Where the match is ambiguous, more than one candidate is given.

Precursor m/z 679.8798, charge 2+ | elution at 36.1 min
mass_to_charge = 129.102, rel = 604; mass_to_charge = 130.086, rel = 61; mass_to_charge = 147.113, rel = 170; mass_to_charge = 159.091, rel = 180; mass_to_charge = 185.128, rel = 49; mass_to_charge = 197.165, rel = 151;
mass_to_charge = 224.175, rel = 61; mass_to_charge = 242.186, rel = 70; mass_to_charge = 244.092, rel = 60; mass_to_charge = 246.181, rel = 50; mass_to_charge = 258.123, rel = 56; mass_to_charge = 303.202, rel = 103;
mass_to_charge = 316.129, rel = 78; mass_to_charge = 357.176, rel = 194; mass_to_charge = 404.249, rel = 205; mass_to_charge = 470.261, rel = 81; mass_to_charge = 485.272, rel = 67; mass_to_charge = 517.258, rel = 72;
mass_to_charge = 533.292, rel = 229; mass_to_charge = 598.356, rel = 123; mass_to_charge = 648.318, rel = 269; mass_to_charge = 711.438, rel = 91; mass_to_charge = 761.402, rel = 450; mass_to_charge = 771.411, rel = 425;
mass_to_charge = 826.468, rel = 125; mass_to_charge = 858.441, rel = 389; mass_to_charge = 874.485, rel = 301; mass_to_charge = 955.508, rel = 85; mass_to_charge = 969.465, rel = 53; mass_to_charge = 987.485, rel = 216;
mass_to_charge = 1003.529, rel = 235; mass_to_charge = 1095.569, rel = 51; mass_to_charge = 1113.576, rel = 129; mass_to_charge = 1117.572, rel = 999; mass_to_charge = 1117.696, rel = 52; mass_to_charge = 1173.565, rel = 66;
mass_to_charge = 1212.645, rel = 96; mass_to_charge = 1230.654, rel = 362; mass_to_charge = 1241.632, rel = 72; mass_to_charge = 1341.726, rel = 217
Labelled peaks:
y1 +K 147.113
y2 +V 246.181
y3 +G 303.202
y4 +T 404.249
y5 +E 533.292
y6 +D 648.318
y7 +I 761.402
y8 +I 874.485
y9 +E 1003.529
y10 +N 1117.572
y11 +I 1230.654
b2 +KI 242.186
b4 +NE 485.272
b5 +I 598.356
b6 +I 711.438
b7 +D 826.468
b8 +E 955.508
b10 +TG 1113.576
b11 +V 1212.645
y1-H2O 129.102
y1-NH3 130.086
b2-H2O 224.175
b10-H2O 1095.569
NE internal 244.092
INE internal 357.176
INEI internal 470.261
Plausible peptides:
1) KINEIIDETGVK	99%
Chemical formula: C59H103N15O21; Theoretical neutral mass: 1357.7453 Da; Explained intensity: 72%; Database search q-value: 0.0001; Order not shown by the fragments: none

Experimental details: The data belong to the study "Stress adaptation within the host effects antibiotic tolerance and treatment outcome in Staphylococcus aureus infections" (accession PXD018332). Species of origin: Staphylococcus aureus. Sample conditions: extract: insoluble protein fraction, trypsin digest. Digest: trypsin. Instrument used: Q Exactive.